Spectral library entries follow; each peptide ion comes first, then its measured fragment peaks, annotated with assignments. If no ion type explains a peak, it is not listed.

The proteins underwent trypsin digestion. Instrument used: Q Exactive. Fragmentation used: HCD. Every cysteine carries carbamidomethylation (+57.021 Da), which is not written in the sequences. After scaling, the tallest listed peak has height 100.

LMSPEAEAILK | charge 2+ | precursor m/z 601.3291
84.081	7 = Imm-K-NH3,
86.097	61 = Imm-L/I,
104.053	7 = Imm-M,
129.102	14 = y1-H2O,
147.113	15 = y1,
157.097	12 = int SP-CO,
185.091	10 = int SP,
217.137	100 = a2,
219.080	8 = int MS,
227.102	6 = int PE,
245.131	50 = b2,
260.197	10 = y2,
332.163	21 = b3,
435.750	61 = y8++,
444.317	8 = y4,
470.261	17 = y9-H2O++,
479.266	28 = y9++,
498.219	7 = int PEAEA,
611.303	11 = int PEAEAI,
644.398	19 = y6,
773.441	18 = y7,
870.491	51 = y8,
957.523	59 = y9,
1088.568	6 = y10
How sure: 99%

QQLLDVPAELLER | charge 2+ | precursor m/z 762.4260
175.119	17 = y1,
201.123	18 = int LD-CO,
229.117	6 = int LD,
239.114	16 = b2-H2O,
240.097	20 = b2-NH3,
257.124	22 = b2,
342.202	16 = int LLD,
352.197	11 = b3-H2O,
353.181	42 = b3-NH3,
370.209	13 = b3,
465.283	6 = b4-H2O,
466.267	13 = b4-NH3,
580.308	13 = b5-H2O,
581.294	17 = b5-NH3,
753.419	65 = precursor-H2O++,
827.461	100 = y7,
926.530	31 = y8,
1041.557	44 = y9,
1154.641	28 = y10,
1267.725	24 = y11
How sure: 99%

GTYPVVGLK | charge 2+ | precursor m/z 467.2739
70.066	15 = Imm-P,
72.081	16 = Imm-V,
74.061	8 = Imm-T,
84.082	6 = Imm-K-NH3,
86.097	40 = Imm-L/I,
129.102	12 = y1-H2O,
130.086	5 = y1-NH3,
131.081	15 = a2,
136.076	100 = Imm-Y,
147.113	9 = y1,
159.076	8 = b2,
169.134	5 = int PV-CO,
197.129	6 = int PV,
304.128	10 = b3-H2O,
306.707	15 = y6++,
317.219	10 = y3,
388.239	7 = y7++,
416.286	14 = y4,
515.358	5 = y5,
612.407	56 = y6,
775.471	10 = y7
How sure: 99%

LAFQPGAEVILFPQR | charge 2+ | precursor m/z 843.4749
120.081	64 = Imm-F,
157.133	13 = a2,
175.119	19 = y1,
185.128	23 = b2,
332.196	13 = b3,
400.230	27 = y3,
547.301	15 = y4,
613.849	18 = y11++,
660.384	13 = y5,
668.871	11 = y12-H2O++,
773.474	12 = y6,
1226.689	100 = y11
How sure: 99%